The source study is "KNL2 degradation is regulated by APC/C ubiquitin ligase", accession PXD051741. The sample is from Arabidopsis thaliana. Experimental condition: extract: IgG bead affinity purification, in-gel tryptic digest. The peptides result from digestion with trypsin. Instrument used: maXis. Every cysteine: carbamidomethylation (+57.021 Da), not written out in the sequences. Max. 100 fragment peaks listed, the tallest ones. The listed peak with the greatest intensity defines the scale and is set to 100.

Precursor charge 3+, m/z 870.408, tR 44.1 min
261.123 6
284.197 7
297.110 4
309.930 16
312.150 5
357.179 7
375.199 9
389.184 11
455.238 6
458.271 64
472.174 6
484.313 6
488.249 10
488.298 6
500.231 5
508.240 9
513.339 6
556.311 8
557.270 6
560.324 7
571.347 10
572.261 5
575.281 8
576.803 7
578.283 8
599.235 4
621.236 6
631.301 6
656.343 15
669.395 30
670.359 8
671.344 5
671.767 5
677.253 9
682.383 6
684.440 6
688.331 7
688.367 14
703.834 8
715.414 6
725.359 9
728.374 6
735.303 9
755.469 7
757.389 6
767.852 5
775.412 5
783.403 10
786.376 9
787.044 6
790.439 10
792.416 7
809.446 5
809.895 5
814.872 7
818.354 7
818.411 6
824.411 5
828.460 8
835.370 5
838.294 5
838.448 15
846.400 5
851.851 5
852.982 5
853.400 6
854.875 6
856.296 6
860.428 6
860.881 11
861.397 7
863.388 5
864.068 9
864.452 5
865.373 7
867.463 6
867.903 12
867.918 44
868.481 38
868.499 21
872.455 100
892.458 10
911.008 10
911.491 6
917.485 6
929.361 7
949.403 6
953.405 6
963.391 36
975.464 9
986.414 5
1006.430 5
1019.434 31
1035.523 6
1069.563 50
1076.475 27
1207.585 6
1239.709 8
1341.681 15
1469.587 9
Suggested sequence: HHEEYDEEATEVEQQALLPSVR [90%]
Calculated monoisotopic mass: 2608.2041 Da | Bonds covered: 7 of 21 | Organism: Arabidopsis thaliana | Measured neutral mass: 2608.202 Da | Residues the ladder does not order: H1-T10, E13-Q15, P19-R22
Fragment ions:
m/z 458.271: y4
m/z 571.347: y5
m/z 621.236: b10++
m/z 684.440: y6
m/z 735.303: b12++
m/z 755.469: y7
m/z 963.391: b16++
m/z 1076.475: b18++
m/z 1239.709: y11
m/z 1469.587: b12